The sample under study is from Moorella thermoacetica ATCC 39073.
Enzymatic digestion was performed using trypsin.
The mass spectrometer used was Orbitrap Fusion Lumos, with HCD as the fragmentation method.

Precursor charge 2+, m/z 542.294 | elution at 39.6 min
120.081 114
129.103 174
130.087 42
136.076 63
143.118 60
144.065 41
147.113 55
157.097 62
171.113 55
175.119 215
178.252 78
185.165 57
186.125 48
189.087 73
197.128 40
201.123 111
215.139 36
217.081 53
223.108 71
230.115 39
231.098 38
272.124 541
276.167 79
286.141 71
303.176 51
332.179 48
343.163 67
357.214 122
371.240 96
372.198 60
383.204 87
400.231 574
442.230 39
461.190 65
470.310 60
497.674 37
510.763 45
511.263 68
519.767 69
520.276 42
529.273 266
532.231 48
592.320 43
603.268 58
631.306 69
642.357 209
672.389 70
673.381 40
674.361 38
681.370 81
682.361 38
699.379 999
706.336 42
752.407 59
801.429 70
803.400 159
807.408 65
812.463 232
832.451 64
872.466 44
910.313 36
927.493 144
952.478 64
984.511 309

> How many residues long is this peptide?
Peptide length = 11 residues.

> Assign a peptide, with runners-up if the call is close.
VGDLGLEPGAR
Certainty: firm, 99%
Other contenders: none

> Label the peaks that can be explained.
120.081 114 unknown
129.103 174 a2
130.087 42 unknown
136.076 63 unknown
143.118 60 LG-CO internal
144.065 41 unknown
147.113 55 unknown
157.097 62 b2
171.113 55 LG internal
175.119 215 y1
178.252 78 unknown
185.165 57 unknown
186.125 48 unknown
189.087 73 unknown
197.128 40 unknown
201.123 111 unknown
215.139 36 unknown
217.081 53 unknown
223.108 71 unknown
230.115 39 unknown
231.098 38 unknown
272.124 541 b3
276.167 79 unknown
286.141 71 GDL internal
303.176 51 y3
332.179 48 unknown
343.163 67 GDLG internal
357.214 122 unknown
371.240 96 unknown
372.198 60 unknown
383.204 87 y4-NH3
400.231 574 y4
442.230 39 b5
461.190 65 unknown
470.310 60 unknown
497.674 37 unknown
510.763 45 unknown
511.263 68 y5-H2O
519.767 69 unknown
520.276 42 unknown
529.273 266 y5
532.231 48 unknown
592.320 43 unknown
603.268 58 unknown
631.306 69 unknown
642.357 209 y6
672.389 70 unknown
673.381 40 unknown
674.361 38 unknown
681.370 81 y7-H2O
682.361 38 unknown
699.379 999 y7
706.336 42 unknown
752.407 59 unknown
801.429 70 unknown
803.400 159 unknown
807.408 65 unknown
812.463 232 y8
832.451 64 unknown
872.466 44 unknown
910.313 36 unknown
927.493 144 y9
952.478 64 unknown
984.511 309 y10

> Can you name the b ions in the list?
b2, b3 and b5.

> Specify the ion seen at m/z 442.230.
m/z 442.230 is assigned as b5, that is, the first 5 residues (VGDLG), charge 1+.